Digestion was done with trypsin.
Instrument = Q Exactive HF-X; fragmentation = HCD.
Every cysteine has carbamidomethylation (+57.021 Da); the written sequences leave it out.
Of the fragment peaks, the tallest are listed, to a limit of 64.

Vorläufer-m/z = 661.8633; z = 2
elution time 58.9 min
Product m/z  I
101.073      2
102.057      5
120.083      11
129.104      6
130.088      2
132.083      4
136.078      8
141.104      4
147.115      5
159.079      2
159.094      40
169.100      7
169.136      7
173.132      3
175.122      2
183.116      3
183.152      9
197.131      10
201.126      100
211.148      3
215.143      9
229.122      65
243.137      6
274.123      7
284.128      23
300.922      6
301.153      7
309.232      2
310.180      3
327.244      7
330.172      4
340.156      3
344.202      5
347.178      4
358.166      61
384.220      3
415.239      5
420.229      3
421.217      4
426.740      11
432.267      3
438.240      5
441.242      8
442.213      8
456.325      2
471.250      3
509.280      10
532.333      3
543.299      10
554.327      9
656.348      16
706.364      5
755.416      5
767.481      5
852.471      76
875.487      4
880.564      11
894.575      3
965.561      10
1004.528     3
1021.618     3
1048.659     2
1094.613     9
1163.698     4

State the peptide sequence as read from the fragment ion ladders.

Precursor neutral mass is 1321.712 Da (m/z 661.8633, charge state 2+).

y ions read from the C-terminal end; the starting point is water plus a proton (19.018):
y1 147.115: +128.097 = K
y2 310.180: +163.065 = Y
y3 438.240: +128.060 = Q
y4 509.280: +71.040 = A
y5 656.348: +147.068 = F
y6 755.416: +99.068 = V
y7 852.471: +97.055 = P
y8 965.561: +113.090 = L/I
y9 1094.613: +129.052 = E
Subtracting the last y ion from MH+: 228.11 = a gap, perhaps D + L/I, or E + V, or M + P

b series, reading in from the N-terminus, initial value a proton (1.007):
b2 229.122: +228.115 = a gap, perhaps D + L/I, or E + V
b3 358.166: +129.044 = E
b4 471.250: +113.084 = L/I

Together the steps give [228.115 Da]ELPVFAQYK, with each open stretch written as its mass. L is written for L/I.

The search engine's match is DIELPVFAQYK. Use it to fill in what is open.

228.115 Da is DI, whose residues add up to 228.111.
Whole peptide: calculated 1321.692 Da, measured 1321.712.

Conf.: 0.99
Identified fragments: 101.073: immonium Q; 102.057: immonium E; 120.083: immonium F; 129.104: y1-H2O; 130.088: y1-NH3; 136.078: immonium Y; 147.115: y1; 169.136: int PV-CO; 183.152: int LP-CO; 197.131: int PV; 201.126: a2; 211.148: int LP; 215.143: int IE-CO; 229.122: b2; 243.137: int IE; 310.180: y2; 330.172: a3; 340.156: b3-H2O; 344.202: int PVF; 347.178: int FAQ; 358.166: b3; 415.239: int PVFA; 420.229: y3-H2O; 421.217: y3-NH3; 426.740: y7(2+); 438.240: y3; 471.250: b4; 509.280: y4; 543.299: int PVFAQ; 656.348: y5; 706.364: int PVFAQY; 755.416: y6; 852.471: y7; 965.561: y8; 1094.613: y9